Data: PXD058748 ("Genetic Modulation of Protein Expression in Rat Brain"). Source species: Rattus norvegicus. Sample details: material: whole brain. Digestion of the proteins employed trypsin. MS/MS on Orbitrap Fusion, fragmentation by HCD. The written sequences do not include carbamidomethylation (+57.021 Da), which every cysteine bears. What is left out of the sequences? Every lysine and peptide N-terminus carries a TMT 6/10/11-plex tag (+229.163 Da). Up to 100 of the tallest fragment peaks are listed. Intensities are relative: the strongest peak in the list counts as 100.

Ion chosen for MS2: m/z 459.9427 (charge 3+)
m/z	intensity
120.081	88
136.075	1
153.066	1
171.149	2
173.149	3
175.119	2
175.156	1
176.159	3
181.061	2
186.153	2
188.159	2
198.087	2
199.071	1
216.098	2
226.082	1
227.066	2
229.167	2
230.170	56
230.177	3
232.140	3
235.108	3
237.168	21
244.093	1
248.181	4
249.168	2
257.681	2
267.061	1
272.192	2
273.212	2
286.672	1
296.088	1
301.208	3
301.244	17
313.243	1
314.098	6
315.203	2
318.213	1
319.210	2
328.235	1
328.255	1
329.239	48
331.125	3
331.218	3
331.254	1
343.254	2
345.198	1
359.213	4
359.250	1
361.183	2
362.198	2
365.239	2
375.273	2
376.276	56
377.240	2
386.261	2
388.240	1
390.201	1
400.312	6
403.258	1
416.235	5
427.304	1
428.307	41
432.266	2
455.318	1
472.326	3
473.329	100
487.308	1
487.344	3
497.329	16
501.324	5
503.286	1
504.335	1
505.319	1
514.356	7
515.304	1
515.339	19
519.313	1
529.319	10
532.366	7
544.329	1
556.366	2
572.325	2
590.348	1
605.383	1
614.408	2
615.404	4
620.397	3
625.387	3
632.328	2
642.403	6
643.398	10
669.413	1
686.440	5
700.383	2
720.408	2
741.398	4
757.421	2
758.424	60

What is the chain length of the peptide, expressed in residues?
8 amino acid residues.

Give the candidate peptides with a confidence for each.
VVSQDFPK
Chance of being right: 99%

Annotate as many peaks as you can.
y1 at 376.276, y2 at 473.329, y2++ at 237.168, y3 at 620.397, b1 at 329.239, b2 at 428.307, b3 at 515.339, b4 at 643.398, b5 at 758.424, y1-NH3 at 359.250, y2-H2O at 455.318, y4-H2O++ at 359.213, b3-H2O at 497.329, b4-H2O at 625.387, b5-NH3 at 741.398, a1 at 301.244, a2 at 400.312, a3 at 487.344, a4 at 615.404, int(SQ-H2O) at 198.087, int(SQ) at 216.098, int(QD) at 244.093, int(SQD) at 331.125, imm F at 120.081, tag ion at 230.170

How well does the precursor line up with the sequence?
theoretical_mz=459.9429; error=-0.5 ppm.

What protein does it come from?
Glutamate receptor 1 (Gria1, P19490), residues 879 to 886.

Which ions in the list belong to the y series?
y1, y2 and y3.

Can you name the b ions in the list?
b1, b2, b3, b4 and b5.